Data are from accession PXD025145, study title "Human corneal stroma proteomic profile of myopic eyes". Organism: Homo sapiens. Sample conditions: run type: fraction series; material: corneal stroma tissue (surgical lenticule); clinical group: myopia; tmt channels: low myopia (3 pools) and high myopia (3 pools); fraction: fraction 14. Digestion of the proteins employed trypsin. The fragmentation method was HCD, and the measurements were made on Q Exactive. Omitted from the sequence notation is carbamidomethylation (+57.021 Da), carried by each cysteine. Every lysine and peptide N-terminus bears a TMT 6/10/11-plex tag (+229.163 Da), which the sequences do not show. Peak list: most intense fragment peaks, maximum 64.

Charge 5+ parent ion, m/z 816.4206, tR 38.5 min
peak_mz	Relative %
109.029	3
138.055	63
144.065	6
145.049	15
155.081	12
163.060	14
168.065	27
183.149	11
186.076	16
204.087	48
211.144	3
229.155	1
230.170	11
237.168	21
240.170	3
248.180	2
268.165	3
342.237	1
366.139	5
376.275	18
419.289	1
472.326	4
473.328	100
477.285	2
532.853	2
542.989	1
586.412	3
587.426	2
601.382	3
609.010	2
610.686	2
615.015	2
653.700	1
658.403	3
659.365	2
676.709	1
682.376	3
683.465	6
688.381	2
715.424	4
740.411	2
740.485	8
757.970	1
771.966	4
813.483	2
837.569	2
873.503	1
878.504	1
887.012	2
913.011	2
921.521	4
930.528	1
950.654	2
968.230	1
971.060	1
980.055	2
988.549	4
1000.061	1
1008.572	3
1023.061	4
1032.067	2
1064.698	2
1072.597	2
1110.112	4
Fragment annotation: nothing assigned
Proposed peptide: no peptide assigned